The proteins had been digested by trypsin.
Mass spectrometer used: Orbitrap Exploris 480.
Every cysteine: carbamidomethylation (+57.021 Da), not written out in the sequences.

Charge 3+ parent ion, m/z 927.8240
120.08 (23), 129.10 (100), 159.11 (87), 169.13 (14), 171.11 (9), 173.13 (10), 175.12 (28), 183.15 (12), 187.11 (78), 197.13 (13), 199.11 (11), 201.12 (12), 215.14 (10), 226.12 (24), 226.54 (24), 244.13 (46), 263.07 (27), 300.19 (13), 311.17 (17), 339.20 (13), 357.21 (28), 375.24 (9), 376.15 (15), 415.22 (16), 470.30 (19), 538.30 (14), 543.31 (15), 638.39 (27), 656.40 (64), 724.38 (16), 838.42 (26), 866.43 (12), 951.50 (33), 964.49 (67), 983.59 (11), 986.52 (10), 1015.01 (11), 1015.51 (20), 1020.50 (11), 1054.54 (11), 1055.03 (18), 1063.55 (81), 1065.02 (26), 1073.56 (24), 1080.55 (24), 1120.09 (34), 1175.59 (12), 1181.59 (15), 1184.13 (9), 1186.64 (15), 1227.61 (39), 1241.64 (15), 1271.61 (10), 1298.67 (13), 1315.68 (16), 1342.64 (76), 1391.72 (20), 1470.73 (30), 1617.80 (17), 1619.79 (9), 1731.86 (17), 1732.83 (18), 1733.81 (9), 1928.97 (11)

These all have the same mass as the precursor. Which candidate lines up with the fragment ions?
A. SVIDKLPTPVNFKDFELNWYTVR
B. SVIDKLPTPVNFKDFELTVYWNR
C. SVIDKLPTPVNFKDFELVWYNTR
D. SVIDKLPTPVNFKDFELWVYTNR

SVIDKLPTPVNFKDFELNWYTVR (A).

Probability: 99%
Ions assigned: imm(F) (120.08), a2 (159.11), internal PV-CO (169.13), internal PT-CO (171.11), internal TV-CO (173.13), y1 (175.12), b2 (187.11), internal PV (197.13), internal PT (199.11), internal TV (201.12), internal DK (244.13), b3 (300.19), internal PVN (311.17), internal IDK (357.21), y3 (375.24), b4 (415.22), internal IDKL (470.30), y4 (538.30), b5 (543.31), b6-H2O (638.39), b6 (656.40), y5 (724.38), y6 (838.42), y13^2 (866.43), y7 (951.50), y15^2 (964.49), y16^2 (1015.01), y16^2 iso1 (1015.51), y17-NH3^2 (1055.03), y17^2 (1063.55), y8 (1080.55), y18^2 (1120.09), y19^2 (1184.13), y9 (1227.61), y20^2 (1241.64), y10 (1342.64), y11 (1470.73), y12 (1617.80), y13 (1731.86)
Apparently also in the isolation window: DM[Oxidation]LYELSANLAALEER, 2+, precursor 927.45. Ions: b2 (263.07), b3 (376.15), y9 (986.52), y10 (1073.56), y11 (1186.64), y12 (1315.68)